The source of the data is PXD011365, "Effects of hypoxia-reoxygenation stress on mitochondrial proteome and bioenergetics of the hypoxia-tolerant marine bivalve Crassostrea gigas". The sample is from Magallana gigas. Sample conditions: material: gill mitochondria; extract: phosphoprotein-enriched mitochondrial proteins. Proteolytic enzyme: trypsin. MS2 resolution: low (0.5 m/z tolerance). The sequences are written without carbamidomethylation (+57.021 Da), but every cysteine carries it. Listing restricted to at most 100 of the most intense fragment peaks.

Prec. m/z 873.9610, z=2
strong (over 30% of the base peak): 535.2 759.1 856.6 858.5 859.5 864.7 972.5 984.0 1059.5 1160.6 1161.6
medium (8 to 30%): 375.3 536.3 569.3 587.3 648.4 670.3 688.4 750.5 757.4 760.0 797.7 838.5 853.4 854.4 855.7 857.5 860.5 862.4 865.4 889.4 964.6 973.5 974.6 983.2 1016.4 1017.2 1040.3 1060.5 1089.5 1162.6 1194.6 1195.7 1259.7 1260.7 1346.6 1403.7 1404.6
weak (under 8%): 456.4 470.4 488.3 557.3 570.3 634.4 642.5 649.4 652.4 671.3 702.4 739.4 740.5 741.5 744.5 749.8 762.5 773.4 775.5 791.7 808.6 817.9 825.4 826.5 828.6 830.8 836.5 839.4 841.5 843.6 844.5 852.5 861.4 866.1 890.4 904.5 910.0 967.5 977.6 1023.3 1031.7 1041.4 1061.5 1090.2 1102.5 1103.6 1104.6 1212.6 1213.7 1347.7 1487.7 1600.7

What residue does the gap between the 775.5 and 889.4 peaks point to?
Difference 113.9, in line with asparagine (N) (residue mass 114.0).

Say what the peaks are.
y(3) +DIK (375.3) | y(4) +C (535.2) | y(5) +L (648.4) | y(7) +PL (858.5) | y(8) +N (972.5) | y(9) +S (1059.5) | y(10) +T (1160.6) | y(11) +V (1259.7) | y(12) +S (1346.6) | y(13) +G (1403.7) | y(13)^2 (702.4) | y(14)^2 +I (759.1) | y(15)^2 +V (808.6) | b(5) (488.3) | b(6) +V (587.3) | b(7) +T (688.4) | b(8) +S (775.5) | b(9) +N (889.4) | b(12) +PLL (1212.6) | b(14) +CD (1487.7) | b(15) +I (1600.7) | y(7)-NH3 (841.5) | b(5)-H2O (470.4) | b(6)-H2O (569.3) | b(7)-H2O (670.3) | b(8)-H2O (757.4) | b(12)-H2O (1194.6) | precursor-H2O^2 (864.7) | y(4) iso1 (536.3) | y(5) iso1 (649.4) | y(7) iso1 (859.5) | b(9) iso1 (890.4) | y(8) iso1 (973.5) | y(9) iso1 (1060.5) | y(10) iso1 (1161.6) | b(12)-H2O iso1 (1195.7) | b(12) iso1 (1213.7) | y(11) iso1 (1260.7) | y(12) iso1 (1347.7) | y(13) iso1 (1404.6)

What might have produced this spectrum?
MVIGSVTSNPLLCDIK
How sure: firm, 99%
Other candidates: none found

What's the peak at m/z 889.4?
For m/z 889.4, the assignment is b(9): the first 9 residues (MVIGSVTSN), charge 1+.

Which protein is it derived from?
Arylesterase (A0A8W8JPQ7), residues 1203 to 1218 (not unique: other genes encoding it, 2).